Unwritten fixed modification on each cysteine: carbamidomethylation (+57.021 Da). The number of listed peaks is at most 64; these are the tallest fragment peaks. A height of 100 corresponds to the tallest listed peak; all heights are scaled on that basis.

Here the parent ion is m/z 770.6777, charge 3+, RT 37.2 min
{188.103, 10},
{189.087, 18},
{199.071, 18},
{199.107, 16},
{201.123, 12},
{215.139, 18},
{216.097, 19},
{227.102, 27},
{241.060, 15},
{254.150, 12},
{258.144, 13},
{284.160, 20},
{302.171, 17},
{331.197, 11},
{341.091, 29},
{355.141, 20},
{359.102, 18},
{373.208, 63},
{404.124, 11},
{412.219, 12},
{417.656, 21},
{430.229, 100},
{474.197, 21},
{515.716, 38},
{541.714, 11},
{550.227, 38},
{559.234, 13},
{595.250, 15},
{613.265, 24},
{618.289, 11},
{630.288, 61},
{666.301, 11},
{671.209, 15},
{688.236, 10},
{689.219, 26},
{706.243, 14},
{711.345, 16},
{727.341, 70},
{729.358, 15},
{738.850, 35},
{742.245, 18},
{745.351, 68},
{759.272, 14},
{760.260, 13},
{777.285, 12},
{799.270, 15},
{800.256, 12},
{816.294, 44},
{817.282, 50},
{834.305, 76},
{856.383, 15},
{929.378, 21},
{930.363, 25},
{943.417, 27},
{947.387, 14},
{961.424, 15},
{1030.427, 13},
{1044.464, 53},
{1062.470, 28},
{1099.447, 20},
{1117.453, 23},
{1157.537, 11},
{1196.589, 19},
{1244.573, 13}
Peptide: QSCENSAGLTSLTSEPW(diox)GPEK (0.90)
Formula: C95H148N26O39S | Explained intensity: 71% | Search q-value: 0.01 | Organism: Chaetomium thermophilum | Order not shown by the fragments: Q1-S2, C3-S6, T10-L12, S14-E15, P16-W17, P19-K21
Labelled peaks: 188.103 is a2, 189.087 is int TS, 199.071 is b2-NH3, 199.107 is int EP-CO, 201.123 is int SL, 215.139 is int LT, 216.097 is b2, 227.102 is int EP, 258.144 is y2-H2O, 284.160 is int LTS-H2O, 302.171 is int LTS, 359.102 is b3-NH3, 373.208 is y3, 404.124 is int CEN, 412.219 is y4-H2O, 430.229 is y4, 630.288 is y5-H2O, 688.236 is b6-H2O, 689.219 is b6-NH3, 706.243 is b6, 727.341 is y6-H2O, 745.351 is y6, 759.272 is b7-H2O, 760.260 is b7-NH3, 777.285 is b7, 816.294 is b8-H2O, 817.282 is b8-NH3, 834.305 is b8, 856.383 is y7-H2O, 929.378 is b9-H2O, 930.363 is b9-NH3, 943.417 is y8-H2O, 947.387 is b9, 961.424 is y8, 1030.427 is b10-H2O, 1044.464 is y9-H2O, 1062.470 is y9, 1117.453 is b11-H2O, 1157.537 is y10-H2O, 1244.573 is y11-H2O

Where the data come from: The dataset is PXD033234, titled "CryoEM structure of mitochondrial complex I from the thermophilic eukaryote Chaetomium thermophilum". Species sampled: Thermochaetoides thermophila. Experimental condition: material: purified mitochondrial complex I. Digestion of the proteins employed trypsin. The peptide ions were fragmented by HCD; the mass spectrometer was Orbitrap Fusion Lumos.